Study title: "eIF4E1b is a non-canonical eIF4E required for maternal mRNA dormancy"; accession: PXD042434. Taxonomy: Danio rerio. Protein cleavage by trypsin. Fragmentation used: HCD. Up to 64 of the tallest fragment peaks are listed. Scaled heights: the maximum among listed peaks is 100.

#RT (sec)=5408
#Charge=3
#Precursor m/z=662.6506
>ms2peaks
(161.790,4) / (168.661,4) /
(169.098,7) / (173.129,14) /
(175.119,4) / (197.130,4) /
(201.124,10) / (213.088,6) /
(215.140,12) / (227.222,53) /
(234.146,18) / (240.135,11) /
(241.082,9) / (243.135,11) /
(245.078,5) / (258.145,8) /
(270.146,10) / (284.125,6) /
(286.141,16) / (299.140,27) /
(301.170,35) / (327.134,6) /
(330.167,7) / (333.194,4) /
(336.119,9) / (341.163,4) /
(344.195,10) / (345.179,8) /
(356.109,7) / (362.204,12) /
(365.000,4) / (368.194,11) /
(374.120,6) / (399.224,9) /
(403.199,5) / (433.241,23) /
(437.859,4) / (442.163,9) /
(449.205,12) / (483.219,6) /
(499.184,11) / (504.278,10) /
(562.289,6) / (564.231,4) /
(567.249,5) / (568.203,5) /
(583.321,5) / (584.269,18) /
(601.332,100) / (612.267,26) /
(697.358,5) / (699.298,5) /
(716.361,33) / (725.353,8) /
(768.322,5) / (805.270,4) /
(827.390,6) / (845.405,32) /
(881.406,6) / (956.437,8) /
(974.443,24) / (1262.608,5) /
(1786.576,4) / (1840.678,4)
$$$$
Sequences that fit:
#1 YYDGIISSLEEDPAAQSK (prob. 99%)
Modifications: none
Molecular formula: C87H132N20O33
Precursor error: +1.7 ppm
Intensity explained: 78%
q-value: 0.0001
Protein: Plexin-B2a isoform X1 (plxnb2a.1, A0AC58J7C8)
Location: 1827-1844
Protein's organism: Danio rerio
Order not shown by the fragments: S7-L9, S17-K18
Annotation: y2 234.146; y3 362.204; y4 433.241; y5 504.278; y6 601.332; y6^2 301.170; y7 716.361; y8 845.405; y9 974.443; b2 327.134; b3 442.163; b4 499.184; b5 612.267; b6 725.353; y3-18 344.195; y3-17 345.179; y6-18 583.321; y8-18 827.390; y9-18 956.437; b8-18 881.406; a2 299.140; a5 584.269; a6 697.358; int(PA) 169.098; int(IS-28) 173.129; int(IS) 201.124; int(DP) 213.088; int(LE-28) 215.140; int(PAA) 240.135; int(LE) 243.135; int(ED) 245.078; int(DPA) 284.125; int(DGI) 286.141; int(SLE) 330.167; int(YDG) 336.119; int(EED-18) 356.109; int(PAAQ) 368.194; int(EED) 374.120; int(DGII) 399.224; int(YDGI) 449.205